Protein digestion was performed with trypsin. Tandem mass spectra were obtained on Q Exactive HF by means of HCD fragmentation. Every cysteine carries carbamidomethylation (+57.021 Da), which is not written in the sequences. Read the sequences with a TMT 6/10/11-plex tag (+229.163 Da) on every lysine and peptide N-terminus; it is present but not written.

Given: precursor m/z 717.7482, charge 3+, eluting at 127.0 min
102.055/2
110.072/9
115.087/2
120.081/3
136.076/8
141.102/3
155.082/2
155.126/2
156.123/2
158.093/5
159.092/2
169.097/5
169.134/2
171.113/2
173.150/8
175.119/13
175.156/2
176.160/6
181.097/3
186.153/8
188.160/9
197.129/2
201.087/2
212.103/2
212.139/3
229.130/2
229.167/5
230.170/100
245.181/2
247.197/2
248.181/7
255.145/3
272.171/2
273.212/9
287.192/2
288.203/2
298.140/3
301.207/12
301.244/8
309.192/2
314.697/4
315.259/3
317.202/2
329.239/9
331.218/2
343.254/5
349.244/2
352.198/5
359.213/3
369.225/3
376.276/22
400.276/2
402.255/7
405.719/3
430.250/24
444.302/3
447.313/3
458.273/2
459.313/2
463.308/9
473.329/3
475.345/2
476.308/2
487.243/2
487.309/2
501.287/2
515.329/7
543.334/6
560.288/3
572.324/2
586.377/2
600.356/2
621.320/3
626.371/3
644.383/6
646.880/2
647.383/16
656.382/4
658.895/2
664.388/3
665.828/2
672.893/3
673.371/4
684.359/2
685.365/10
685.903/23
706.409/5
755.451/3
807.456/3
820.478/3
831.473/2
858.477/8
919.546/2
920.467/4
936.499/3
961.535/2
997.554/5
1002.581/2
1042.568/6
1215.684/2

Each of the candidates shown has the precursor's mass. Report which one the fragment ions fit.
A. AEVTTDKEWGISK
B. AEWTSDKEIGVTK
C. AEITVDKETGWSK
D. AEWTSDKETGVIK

C, peptide AEITVDKETGWSK. b and y ions that find a matching peak: 4 for A, 3 for B, 12 for C and 4 for D.

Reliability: firm
Explained peaks: imm(E) = 102.055, imm(W) = 159.092, tag ion = 230.170, a1 = 273.212, b1 = 301.207, y1 = 376.276, a2 = 402.255, b2 = 430.250, y2 = 463.308, b3 = 543.334, b4-H2O = 626.371, b4 = 644.383, y7++ = 647.383, b8++ = 672.893, y4 = 706.409, y5 = 807.456, b6 = 858.477, y6 = 936.499